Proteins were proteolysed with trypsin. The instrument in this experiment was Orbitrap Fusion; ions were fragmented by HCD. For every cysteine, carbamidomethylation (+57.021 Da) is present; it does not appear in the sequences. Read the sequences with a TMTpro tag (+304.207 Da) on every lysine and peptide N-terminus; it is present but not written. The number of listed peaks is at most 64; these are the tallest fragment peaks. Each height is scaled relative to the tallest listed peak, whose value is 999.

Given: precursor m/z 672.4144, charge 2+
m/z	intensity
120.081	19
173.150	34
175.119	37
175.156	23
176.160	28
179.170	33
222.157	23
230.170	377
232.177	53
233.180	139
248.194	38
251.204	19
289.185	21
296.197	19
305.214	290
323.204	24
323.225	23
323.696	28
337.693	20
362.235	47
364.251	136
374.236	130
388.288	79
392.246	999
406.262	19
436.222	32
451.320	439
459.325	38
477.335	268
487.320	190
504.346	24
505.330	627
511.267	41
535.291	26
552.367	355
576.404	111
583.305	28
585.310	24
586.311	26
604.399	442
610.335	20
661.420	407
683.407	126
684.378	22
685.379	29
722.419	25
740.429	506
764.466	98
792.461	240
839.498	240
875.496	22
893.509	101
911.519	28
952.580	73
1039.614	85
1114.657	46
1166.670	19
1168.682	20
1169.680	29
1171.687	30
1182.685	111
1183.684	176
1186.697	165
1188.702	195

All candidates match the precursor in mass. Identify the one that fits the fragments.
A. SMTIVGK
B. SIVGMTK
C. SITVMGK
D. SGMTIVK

Option B: SIVGMTK. Matched b and y fragment ions: 4 for A, 12 for B, 6 for C and 4 for D.

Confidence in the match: firm
Fragment annotation: {"451.320": "y1 +K", "552.367": "y2 +T", "683.407": "y3 +M", "740.429": "y4 +G", "839.498": "y5 +V", "952.580": "y6 +I", "392.246": "b1 +S", "505.330": "b2 +I", "604.399": "b3 +V", "661.420": "b4 +G", "792.461": "b5 +M", "893.509": "b6 +T", "722.419": "y4-H2O", "487.320": "b2-H2O", "875.496": "b6-H2O", "364.251": "a1", "477.335": "a2", "576.404": "a3", "764.466": "a5", "305.214": "intact tag"}